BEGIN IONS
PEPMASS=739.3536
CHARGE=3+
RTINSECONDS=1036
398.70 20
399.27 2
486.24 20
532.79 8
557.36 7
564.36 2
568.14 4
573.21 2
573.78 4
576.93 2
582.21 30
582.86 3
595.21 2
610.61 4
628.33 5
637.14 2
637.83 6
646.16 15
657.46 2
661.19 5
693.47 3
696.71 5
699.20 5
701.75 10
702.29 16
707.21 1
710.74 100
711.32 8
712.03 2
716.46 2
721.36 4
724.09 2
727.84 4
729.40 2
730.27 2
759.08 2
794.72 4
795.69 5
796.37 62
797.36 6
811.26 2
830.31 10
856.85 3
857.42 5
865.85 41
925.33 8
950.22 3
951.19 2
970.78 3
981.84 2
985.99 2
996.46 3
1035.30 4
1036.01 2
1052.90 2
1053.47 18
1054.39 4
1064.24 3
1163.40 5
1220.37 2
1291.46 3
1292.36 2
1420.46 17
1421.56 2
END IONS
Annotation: {"486.24": "y4", "557.36": "y5", "628.33": "y6", "699.20": "y7", "796.37": "y8", "398.70": "y8 2+", "925.33": "y9", "996.46": "y10", "1053.47": "y11", "811.26": "y16 2+", "595.21": "b6", "950.22": "b9", "1064.24": "b10", "532.79": "b10 2+", "1163.40": "b11", "582.21": "b11 2+", "610.61": "b12 2+", "1291.46": "b13", "646.16": "b13 2+", "1420.46": "b14", "710.74": "b14 2+", "794.72": "b16 2+", "830.31": "b17 2+", "865.85": "b18 2+", "970.78": "b20 2+", "1035.30": "b21 2+", "637.14": "b13-H2O 2+", "701.75": "b14-H2O 2+", "856.85": "b18-H2O 2+", "797.36": "y8 13C", "951.19": "b9 13C", "1054.39": "y11 13C", "1292.36": "b13 13C", "1421.56": "b14 13C"}
Match: VHGADDPEENVGAEPAAAPIEK [99%]
Elemental formula: C94H146N26O36 | Theoretical neutral mass: 2215.0393 Da | Precursor mass error: -0.2 ppm | Source protein: Catalase-peroxidase (katG, O73955) | Taxon: Halobacterium salinarum | Measured neutral mass: 2215.039 Da

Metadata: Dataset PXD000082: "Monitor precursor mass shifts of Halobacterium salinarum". The study covers Halobacterium salinarum and Homo sapiens. The sample: strain: NRC-1; material: gas vesicle-depleted cell lysate; medium: complex Halobacterium medium with trace metals (CM+). Enzymatic digestion was performed using trypsin. Setup: LTQ Orbitrap, CID. Fragment m/z values are accurate only to about 0.5.